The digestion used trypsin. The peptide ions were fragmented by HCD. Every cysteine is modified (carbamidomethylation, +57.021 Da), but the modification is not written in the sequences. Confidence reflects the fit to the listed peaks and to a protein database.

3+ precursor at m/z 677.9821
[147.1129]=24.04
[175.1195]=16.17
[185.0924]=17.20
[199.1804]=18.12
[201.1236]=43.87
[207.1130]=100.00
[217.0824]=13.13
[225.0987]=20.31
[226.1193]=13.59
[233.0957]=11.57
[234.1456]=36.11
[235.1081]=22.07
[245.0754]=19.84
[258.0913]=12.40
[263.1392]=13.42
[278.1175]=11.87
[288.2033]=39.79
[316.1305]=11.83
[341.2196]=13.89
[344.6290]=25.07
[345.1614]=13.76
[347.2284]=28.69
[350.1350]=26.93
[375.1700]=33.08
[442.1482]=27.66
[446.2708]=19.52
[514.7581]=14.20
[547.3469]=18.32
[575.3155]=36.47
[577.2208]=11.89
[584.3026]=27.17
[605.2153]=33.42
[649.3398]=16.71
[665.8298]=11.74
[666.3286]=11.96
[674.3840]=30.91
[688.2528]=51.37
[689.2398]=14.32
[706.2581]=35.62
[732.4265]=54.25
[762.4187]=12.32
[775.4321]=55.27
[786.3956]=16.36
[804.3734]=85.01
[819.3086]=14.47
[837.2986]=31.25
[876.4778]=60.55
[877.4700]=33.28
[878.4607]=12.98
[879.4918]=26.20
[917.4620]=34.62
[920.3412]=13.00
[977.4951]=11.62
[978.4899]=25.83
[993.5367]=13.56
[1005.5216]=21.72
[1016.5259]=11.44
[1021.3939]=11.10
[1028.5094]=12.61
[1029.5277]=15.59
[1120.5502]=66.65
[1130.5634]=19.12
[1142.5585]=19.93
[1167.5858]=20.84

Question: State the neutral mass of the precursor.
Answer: The value is 2030.924 Da, the product of (m/z − 1.00728) and 3.

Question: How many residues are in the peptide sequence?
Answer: 18 residues long.

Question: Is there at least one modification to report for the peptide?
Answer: No.

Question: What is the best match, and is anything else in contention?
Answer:
- HSGCYTMTTNFGQTVISK (near certain)

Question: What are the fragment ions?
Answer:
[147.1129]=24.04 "y1"
[175.1195]=16.17 "unassigned"
[185.0924]=17.20 "unassigned"
[199.1804]=18.12 "unassigned"
[201.1236]=43.87 "unassigned"
[207.1130]=100.00 "unassigned"
[217.0824]=13.13 "unassigned"
[225.0987]=20.31 "b2"
[226.1193]=13.59 "unassigned"
[233.0957]=11.57 "unassigned"
[234.1456]=36.11 "y2"
[235.1081]=22.07 "unassigned"
[245.0754]=19.84 "unassigned"
[258.0913]=12.40 "unassigned"
[263.1392]=13.42 "unassigned"
[278.1175]=11.87 "unassigned"
[288.2033]=39.79 "unassigned"
[316.1305]=11.83 "unassigned"
[341.2196]=13.89 "unassigned"
[344.6290]=25.07 "b6-H2O++"
[345.1614]=13.76 "unassigned"
[347.2284]=28.69 "y3"
[350.1350]=26.93 "unassigned"
[375.1700]=33.08 "unassigned"
[442.1482]=27.66 "b4"
[446.2708]=19.52 "unassigned"
[514.7581]=14.20 "unassigned"
[547.3469]=18.32 "y5"
[575.3155]=36.47 "unassigned"
[577.2208]=11.89 "b10++"
[584.3026]=27.17 "unassigned"
[605.2153]=33.42 "b5"
[649.3398]=16.71 "unassigned"
[665.8298]=11.74 "unassigned"
[666.3286]=11.96 "unassigned"
[674.3840]=30.91 "unassigned"
[688.2528]=51.37 "b6-H2O"
[689.2398]=14.32 "unassigned"
[706.2581]=35.62 "b6"
[732.4265]=54.25 "y7"
[762.4187]=12.32 "unassigned"
[775.4321]=55.27 "unassigned"
[786.3956]=16.36 "unassigned"
[804.3734]=85.01 "unassigned"
[819.3086]=14.47 "unassigned"
[837.2986]=31.25 "b7"
[876.4778]=60.55 "unassigned"
[877.4700]=33.28 "unassigned"
[878.4607]=12.98 "unassigned"
[879.4918]=26.20 "y8"
[917.4620]=34.62 "unassigned"
[920.3412]=13.00 "b8-H2O"
[977.4951]=11.62 "unassigned"
[978.4899]=25.83 "unassigned"
[993.5367]=13.56 "y9"
[1005.5216]=21.72 "unassigned"
[1016.5259]=11.44 "unassigned"
[1021.3939]=11.10 "b9-H2O"
[1028.5094]=12.61 "unassigned"
[1029.5277]=15.59 "unassigned"
[1120.5502]=66.65 "unassigned"
[1130.5634]=19.12 "unassigned"
[1142.5585]=19.93 "unassigned"
[1167.5858]=20.84 "unassigned"

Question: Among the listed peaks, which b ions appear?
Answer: b2, b4, b5, b6, b7 and b10.

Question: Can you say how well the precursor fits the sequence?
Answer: Theory gives m/z 677.9803; the error is then +2.7 ppm.